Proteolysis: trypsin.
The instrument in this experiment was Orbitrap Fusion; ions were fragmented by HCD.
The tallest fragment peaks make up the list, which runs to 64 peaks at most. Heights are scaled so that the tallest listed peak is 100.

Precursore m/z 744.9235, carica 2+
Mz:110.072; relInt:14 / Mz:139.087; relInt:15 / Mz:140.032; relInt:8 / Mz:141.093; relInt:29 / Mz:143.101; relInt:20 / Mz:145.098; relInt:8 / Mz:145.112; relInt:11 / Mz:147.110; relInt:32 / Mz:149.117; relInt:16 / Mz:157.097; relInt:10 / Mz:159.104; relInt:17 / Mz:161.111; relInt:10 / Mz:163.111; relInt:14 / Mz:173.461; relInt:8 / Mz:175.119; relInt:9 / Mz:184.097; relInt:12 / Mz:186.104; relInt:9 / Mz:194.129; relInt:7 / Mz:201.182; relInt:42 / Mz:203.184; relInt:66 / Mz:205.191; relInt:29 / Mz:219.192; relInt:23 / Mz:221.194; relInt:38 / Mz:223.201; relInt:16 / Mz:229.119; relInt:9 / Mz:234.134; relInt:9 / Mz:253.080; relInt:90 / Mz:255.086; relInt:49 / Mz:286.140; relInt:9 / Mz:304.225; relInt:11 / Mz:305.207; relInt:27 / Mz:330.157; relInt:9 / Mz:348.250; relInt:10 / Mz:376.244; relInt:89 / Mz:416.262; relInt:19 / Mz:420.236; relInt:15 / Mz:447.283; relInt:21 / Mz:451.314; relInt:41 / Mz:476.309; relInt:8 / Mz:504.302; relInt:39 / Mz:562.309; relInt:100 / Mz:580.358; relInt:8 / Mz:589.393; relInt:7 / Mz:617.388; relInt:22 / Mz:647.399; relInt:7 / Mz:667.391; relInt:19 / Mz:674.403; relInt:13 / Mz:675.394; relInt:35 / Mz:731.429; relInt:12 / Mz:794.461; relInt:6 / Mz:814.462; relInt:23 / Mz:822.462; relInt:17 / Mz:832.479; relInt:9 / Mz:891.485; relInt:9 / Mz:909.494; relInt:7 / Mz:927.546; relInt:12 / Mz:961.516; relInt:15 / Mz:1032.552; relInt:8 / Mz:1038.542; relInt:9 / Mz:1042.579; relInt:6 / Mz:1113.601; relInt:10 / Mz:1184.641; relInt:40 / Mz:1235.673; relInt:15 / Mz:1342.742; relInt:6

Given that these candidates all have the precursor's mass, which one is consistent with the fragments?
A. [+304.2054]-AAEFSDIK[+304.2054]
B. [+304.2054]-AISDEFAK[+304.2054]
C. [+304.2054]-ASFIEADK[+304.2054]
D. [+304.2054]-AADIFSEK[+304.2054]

D fits best. The b and y ions that match come to 6 for A, 4 for B, 4 for C and 14 for D.

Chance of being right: 0.99
Peak assignments: 348.250 (a_1) | 376.244 (b_1) | 447.283 (b_2) | 451.314 (y_1) | 562.309 (b_3) | 580.358 (y_2) | 647.399 (a_4) | 667.391 (y_3) | 675.394 (b_4) | 814.462 (y_4) | 822.462 (b_5) | 891.485 (b_6-H2O) | 909.494 (b_6) | 927.546 (y_5) | 1038.542 (b_7) | 1042.579 (y_6) | 1113.601 (y_7)